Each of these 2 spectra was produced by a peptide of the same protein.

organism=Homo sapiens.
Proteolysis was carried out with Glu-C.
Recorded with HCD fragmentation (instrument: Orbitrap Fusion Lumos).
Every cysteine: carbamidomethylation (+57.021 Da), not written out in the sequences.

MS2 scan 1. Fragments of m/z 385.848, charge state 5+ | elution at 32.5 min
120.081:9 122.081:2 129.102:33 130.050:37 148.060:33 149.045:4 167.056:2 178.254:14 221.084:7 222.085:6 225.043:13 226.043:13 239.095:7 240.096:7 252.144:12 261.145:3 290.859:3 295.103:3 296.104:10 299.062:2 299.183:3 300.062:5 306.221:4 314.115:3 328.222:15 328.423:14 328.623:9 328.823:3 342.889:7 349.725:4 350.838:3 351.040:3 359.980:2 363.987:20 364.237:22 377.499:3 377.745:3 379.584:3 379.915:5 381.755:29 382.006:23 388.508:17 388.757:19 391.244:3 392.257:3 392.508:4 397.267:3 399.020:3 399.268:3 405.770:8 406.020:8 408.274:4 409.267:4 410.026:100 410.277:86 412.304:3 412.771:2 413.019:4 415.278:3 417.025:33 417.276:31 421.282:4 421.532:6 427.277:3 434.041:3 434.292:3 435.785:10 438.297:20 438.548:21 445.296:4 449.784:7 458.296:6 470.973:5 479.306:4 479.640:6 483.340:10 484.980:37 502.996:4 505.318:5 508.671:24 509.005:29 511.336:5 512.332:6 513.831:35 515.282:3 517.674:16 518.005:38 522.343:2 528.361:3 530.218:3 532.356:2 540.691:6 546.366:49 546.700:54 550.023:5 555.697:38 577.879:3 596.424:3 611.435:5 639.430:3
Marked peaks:
148.060 y(1) +E
261.145 y(2) +I
349.725 b(6)^2+
449.784 b(8)^2+ +TV
513.831 b(9)^2+ +K
342.889 b(9)^3+
577.879 b(10)^2+ +K
409.267 b(11)^3+ +A
484.980 b(13)^3+ +AR
518.005 b(14)^3+ +V
555.697 b(15)^3+ +I
130.050 y(1)-H2O
391.244 b(7)-H2O^2+
505.318 b(9)-NH3^2+
299.183 int. AAR
399.268 int. KKAA
427.277 int. KAAR
Putative IDs:
- GRVRTKTVKKAARVIIE (0.99)

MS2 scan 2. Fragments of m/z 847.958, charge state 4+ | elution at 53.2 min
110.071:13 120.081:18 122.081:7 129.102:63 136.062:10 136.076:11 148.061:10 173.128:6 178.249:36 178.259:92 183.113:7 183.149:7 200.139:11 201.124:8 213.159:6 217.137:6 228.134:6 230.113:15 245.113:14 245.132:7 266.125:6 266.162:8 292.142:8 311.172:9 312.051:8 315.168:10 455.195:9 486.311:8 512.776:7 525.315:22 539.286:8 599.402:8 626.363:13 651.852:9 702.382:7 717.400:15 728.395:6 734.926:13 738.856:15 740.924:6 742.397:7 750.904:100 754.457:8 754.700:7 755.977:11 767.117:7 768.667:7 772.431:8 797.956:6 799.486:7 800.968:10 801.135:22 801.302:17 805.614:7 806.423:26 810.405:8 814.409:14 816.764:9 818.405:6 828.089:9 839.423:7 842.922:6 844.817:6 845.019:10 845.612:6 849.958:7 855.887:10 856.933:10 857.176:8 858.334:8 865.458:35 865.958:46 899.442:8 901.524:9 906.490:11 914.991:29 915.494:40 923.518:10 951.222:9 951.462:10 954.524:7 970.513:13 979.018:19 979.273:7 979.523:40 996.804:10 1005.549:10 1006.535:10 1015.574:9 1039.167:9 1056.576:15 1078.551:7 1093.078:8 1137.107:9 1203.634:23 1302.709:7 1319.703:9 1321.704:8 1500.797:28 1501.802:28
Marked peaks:
525.315 y(5)
626.363 y(6) +T
754.457 y(7) +K
901.524 y(8) +F
1015.574 y(9) +N
1203.634 y(11) +GM
1302.709 y(12) +V
651.852 y(12)^2+
702.382 y(13)^2+ +T
1500.797 y(14) +P
750.904 y(14)^2+
865.458 y(16)^2+ +TQ
914.991 y(17)^2+ +V
979.018 y(18)^2+ +Q
245.132 b(2) +ML
486.311 b(4) +KL
599.402 b(5) +L
1005.549 b(9)
1319.703 b(12) +LSN
742.397 y(14)-NH3^2+
806.423 y(15)-NH3^2+
856.933 y(16)-NH3^2+
906.490 y(17)-NH3^2+
970.513 y(18)-NH3^2+
217.137 a(2)
315.168 int. LSN
120.081 F immonium
865.958 y(16)^2+ iso1
915.494 y(17)^2+ iso1
979.523 y(18)^2+ iso1
1501.802 y(14) iso1
Putative IDs:
- MLKLLDFGSLSNLQVTQPTVGMNFKTPRGPV (0.99)

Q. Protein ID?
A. Small ribosomal subunit protein eS17 (RPS17, P08708).

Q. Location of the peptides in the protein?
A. GRVRTKTVKKAARVIIE (2-18), MLKLLDFGSLSNLQVTQPTVGMNFKTPRGPV (105-135).

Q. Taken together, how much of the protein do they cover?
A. Residues covered: 48; residues in the protein: 135; coverage: 36%.